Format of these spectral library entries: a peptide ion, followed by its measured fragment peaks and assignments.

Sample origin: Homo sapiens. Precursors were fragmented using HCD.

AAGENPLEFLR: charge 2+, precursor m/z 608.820
'120.081': 3 (imm(F)) | '141.066': 5 | '143.081': 12 (b2) | '147.113': 1 | '159.076': 3 (int(GE-CO)) | '175.119': 10 (y1) |
'187.071': 14 (int(GE)) | '190.053': 3 | '195.077': 4 | '200.103': 10 (b3) | '212.103': 1 (int(NP)) | '226.082': 1 (int(EN-H2O)) |
'244.094': 4 (int(EN)) | '258.108': 4 (int(AGE)) | '266.115': 1 | '283.103': 2 (int(GEN-H2O)) | '288.202': 4 (y2) | '292.190': 24 |
'297.119': 1 | '301.114': 9 (int(GEN)) | '301.150': 5 (a4) | '311.134': 1 (b4-H2O) | '329.144': 6 (b4) | '340.187': 1 (int(PLE)) |
'355.069': 1 | '372.150': 3 (int(AGEN)) | '380.155': 1 | '387.728': 13 (y6²⁺) | '398.167': 4 (int(GENP)) | '408.151': 1 |
'427.723': 5 | '435.270': 12 (y3) | '443.188': 2 (b5) | '444.750': 3 (y7²⁺) | '452.169': 1 | '529.276': 1 |
'546.298': 1 (y4-H2O) | '564.312': 12 (y4) | '677.395': 12 (y5) | '747.388': 1 | '757.428': 2 (y6-NH3) | '774.449': 100 (y6) |
'871.464': 3 (y7-NH3) | '888.492': 41 (y7) | '899.458': 2 | '1017.536': 5 (y8) | '1074.556': 26 (y9)
Chance of being right: 99%

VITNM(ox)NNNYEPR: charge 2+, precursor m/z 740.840
'147.752': 2 | '149.044': 4 | '157.677': 2 | '167.054': 6 | '175.118': 3 (y1) | '179.548': 3 |
'185.164': 52 (a2) | '203.571': 2 | '213.159': 27 (b2) | '216.098': 4 (int(TN)) | '219.544': 2 | '219.626': 3 |
'221.083': 4 | '225.041': 5 | '239.093': 11 | '255.144': 3 (y2-NH3) | '262.087': 3 | '272.171': 100 (y2) |
'281.050': 4 | '294.952': 4 | '299.060': 83 | '314.206': 3 (b3) | '341.014': 4 | '344.974': 6 |
'355.068': 13 | '359.029': 44 | '384.859': 3 | '394.383': 4 | '396.147': 3 | '401.212': 29 (y3) |
'415.036': 23 | '429.083': 4 | '439.607': 4 | '527.222': 12 (y8²⁺) | '559.211': 3 | '564.272': 16 (y4) |
'570.304': 7 | '584.246': 5 (y9²⁺) | '602.758': 4 | '618.238': 4 | '626.259': 4 (y10-NH3²⁺) | '634.767': 18 (y10²⁺) |
'672.309': 4 | '678.313': 12 (y5) | '706.217': 4 | '731.841': 6 (precursor-H2O²⁺) | '732.325': 10 (precursor-NH3²⁺) | '792.359': 18 (y6) |
'906.402': 29 (y7) | '989.453': 5 | '990.488': 4 | '1053.129': 4 | '1053.437': 6 (y8) | '1103.492': 6 |
'1167.475': 6 (y9) | '1204.511': 21 | '1205.529': 11 | '1268.536': 33 (y10) | '1269.524': 22
Chance of being right: 90%

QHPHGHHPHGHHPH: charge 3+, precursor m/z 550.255
'110.072': 90 (imm(H)) | '156.070': 4 | '156.077': 53 (y1) | '166.061': 5 | '176.082': 3 | '193.791': 16 |
'193.803': 15 | '193.811': 5 | '195.088': 4 (int(HG)) | '207.124': 12 | '217.108': 11 | '220.119': 38 |
'221.104': 42 | '235.119': 100 (y2-H2O) | '248.114': 51 (b2-H2O) | '249.098': 87 (b2-NH3) | '249.114': 5 | '253.129': 92 (y2) |
'266.125': 17 (b2) | '272.171': 5 | '275.125': 5 (int(HH)) | '314.136': 6 | '332.145': 5 (int(HGH)) | '354.167': 5 |
'361.166': 4 (y6²⁺) | '372.178': 4 (y3-H2O) | '390.188': 5 (y3) | '400.688': 11 | '409.693': 23 (y7²⁺) | '429.198': 6 (int(HPHG)) |
'461.882': 5 (y12³⁺) | '538.264': 13 | '544.252': 17 (precursor-H2O³⁺) | '544.581': 23 (precursor-NH3³⁺) | '548.245': 4 | '552.761': 4 |
'566.258': 51 (int(PHGHH)) | '575.265': 8 (y10²⁺) | '584.269': 6 (y5) | '607.777': 3 | '621.779': 13 (b11-NH3²⁺) | '623.790': 5 |
'643.792': 10 (y11²⁺) | '663.315': 3 (int(PHGHHP)) | '668.302': 3 | '675.815': 11 | '676.310': 26 (b6-H2O) | '677.298': 14 |
'683.313': 13 | '690.307': 19 (b12-NH3²⁺) | '692.319': 70 (y12²⁺) | '703.316': 4 | '721.328': 4 (y6) | '747.834': 4 |
'786.355': 6 | '800.366': 4 | '813.362': 3 (b7-H2O) | '814.353': 14 (b7-NH3) | '818.379': 34 (y7) | '955.438': 4 (y8) |
'994.451': 9 | '1104.513': 3 | '1131.509': 24 | '1149.518': 4 (y10)
Chance of being right: 99%

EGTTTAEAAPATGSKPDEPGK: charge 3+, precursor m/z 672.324
'101.071': 9 | '102.055': 16 (a1) | '115.087': 8 | '129.102': 100 (y1-H2O) | '130.086': 19 (y1-NH3) | '141.102': 16 (int(AP-CO)) |
'145.097': 9 (int(TA-CO)) | '147.113': 21 (y1) | '155.082': 10 (int(PG)) | '157.097': 10 | '159.076': 15 (a2) | '167.081': 17 |
'169.061': 20 (b2-H2O) | '169.097': 25 (int(AP)) | '173.092': 28 (int(TA)) | '175.108': 12 (int(TT-CO)) | '185.092': 41 (int(TT-H2O)) | '187.071': 19 (b2) |
'201.087': 35 (int(AE)) | '203.103': 22 (int(TT)) | '204.135': 12 (y2) | '224.103': 19 | '226.119': 12 | '231.097': 14 |
'240.135': 9 (int(AAP)) | '242.114': 16 | '252.098': 9 | '270.108': 22 (b3-H2O) | '270.144': 14 (int(PAT)) | '272.124': 49 (int(AEA)) |
'288.120': 9 (b3) | '301.187': 69 (y3) | '302.135': 8 (int(TAE)) | '325.151': 15 | '335.135': 15 | '343.162': 20 (int(AEAA)) |
'353.146': 25 | '371.155': 15 (b4-H2O) | '373.172': 12 (int(TAEA)) | '412.219': 19 (y4-H2O) | '426.199': 11 | '430.231': 12 (y4) |
'436.182': 33 | '454.193': 23 | '508.255': 10 (y10²⁺) | '525.229': 10 | '542.294': 15 (int(PATGSK)) | '583.296': 16 (y12-H2O²⁺) |
'592.301': 93 (y12²⁺) | '627.819': 22 (y13²⁺) | '642.308': 44 (y6) | '653.399': 14 | '663.335': 10 (y14²⁺) | '727.854': 10 (y15²⁺) |
'728.359': 11 (y15²⁺+i) | '754.381': 13 (y16-H2O²⁺) | '763.367': 9 (y16²⁺) | '857.432': 9 (y8) | '883.415': 22 | '914.457': 18 (y9) |
'915.448': 11 | '1015.506': 23 (y10) | '1086.525': 10 (y11) | '1183.596': 68 (y12)
Chance of being right: 99%